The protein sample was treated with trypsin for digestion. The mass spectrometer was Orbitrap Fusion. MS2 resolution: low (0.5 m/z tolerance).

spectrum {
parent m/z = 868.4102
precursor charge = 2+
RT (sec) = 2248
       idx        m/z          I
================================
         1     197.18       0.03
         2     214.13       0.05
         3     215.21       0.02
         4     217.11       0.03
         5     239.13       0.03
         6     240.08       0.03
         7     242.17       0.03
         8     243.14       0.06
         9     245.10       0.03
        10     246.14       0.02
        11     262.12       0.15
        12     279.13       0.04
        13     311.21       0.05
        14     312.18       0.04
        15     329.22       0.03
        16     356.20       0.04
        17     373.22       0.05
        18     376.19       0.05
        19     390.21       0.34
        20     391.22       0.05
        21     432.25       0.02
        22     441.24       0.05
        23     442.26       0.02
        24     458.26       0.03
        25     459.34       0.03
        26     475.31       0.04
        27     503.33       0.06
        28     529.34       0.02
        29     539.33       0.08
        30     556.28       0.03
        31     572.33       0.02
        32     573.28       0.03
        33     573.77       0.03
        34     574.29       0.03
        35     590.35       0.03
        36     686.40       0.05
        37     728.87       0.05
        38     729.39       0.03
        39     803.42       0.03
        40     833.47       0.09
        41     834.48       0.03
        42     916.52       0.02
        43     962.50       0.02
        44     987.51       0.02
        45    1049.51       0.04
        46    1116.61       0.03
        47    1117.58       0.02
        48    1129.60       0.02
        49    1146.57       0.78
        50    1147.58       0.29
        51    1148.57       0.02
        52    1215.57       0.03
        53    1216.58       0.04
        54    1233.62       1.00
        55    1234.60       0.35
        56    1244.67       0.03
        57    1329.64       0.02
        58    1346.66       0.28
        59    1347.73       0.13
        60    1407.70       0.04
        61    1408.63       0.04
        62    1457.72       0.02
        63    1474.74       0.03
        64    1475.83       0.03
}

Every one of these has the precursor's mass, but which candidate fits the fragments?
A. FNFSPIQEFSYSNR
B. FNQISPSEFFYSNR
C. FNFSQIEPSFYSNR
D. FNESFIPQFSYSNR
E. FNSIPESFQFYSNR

Candidate B, FNQISPSEFFYSNR.

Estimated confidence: 0.99
Fragment assignments: {"245.10": "b2-NH3", "262.12": "b2", "373.22": "b3-NH3", "376.19": "y3", "390.21": "b3", "391.22": "b3 13C", "475.31": "a4", "503.33": "b4", "539.33": "y4", "572.33": "b5-H2O", "573.28": "b5-NH3", "573.77": "y9++", "590.35": "b5", "686.40": "y5", "833.47": "y6", "834.48": "y6 13C", "962.50": "y7", "1049.51": "y8", "1129.60": "y9-NH3", "1146.57": "y9", "1147.58": "y9 13C", "1215.57": "y10-H2O", "1216.58": "y10-NH3", "1233.62": "y10", "1234.60": "y10 13C", "1329.64": "y11-NH3", "1346.66": "y11", "1347.73": "y11 13C", "1457.72": "y12-NH3", "1474.74": "y12", "1475.83": "y12 13C"}